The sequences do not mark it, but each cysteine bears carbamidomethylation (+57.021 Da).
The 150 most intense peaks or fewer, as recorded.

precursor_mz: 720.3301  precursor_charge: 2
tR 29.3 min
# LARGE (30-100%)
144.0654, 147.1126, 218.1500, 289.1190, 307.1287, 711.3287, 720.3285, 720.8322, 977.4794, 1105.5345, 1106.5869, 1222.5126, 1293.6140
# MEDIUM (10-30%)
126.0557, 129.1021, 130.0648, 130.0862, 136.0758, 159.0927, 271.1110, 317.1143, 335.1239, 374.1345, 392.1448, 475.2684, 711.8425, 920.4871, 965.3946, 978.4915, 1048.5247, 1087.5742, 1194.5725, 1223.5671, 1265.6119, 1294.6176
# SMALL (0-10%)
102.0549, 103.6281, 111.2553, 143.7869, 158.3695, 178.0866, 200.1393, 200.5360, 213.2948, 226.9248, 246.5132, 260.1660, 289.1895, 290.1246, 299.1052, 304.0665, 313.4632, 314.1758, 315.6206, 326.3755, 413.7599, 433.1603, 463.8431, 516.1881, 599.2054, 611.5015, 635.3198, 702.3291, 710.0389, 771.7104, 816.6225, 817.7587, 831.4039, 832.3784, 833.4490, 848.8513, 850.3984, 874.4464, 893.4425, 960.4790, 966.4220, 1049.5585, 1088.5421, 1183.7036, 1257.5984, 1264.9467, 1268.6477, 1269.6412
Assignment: [Acetyl]-EYGAGSSRDWAAK (99%)
Error: -1.4 ppm; Source protein: Cytoplasmic aconitate hydratase (ACO1, P21399); Organism: Homo sapiens; Neutral mass: 1438.646 Da; Order not fixed by the main ion series: E1-Y2, G5-D9
Fragment annotation:
ion	m/z
p(2+)	720.3285
y11	1105.5345
a2	307.1287
y9	977.4794
y2	218.1500
y1	147.1126
p(2+) iso1	720.8322
p-H2O(2+)	711.3287
b11	1222.5126
a1	144.0654
y1-H2O	129.1021
b2	335.1239
b9	965.3946
y1-NH3	130.0862
b3	392.1448
y4	475.2684
b2-H2O	317.1143
y10	1048.5247
y9 iso1	978.4915
imm(Y)	136.0758
b3-H2O	374.1345
imm(W)	159.0927
y3	289.1895
imm(E)	102.0549
y2-H2O	200.1393

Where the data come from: organism=Homo sapiens. Enzymatic digestion was performed using trypsin. Note that fragmentation was by HCD.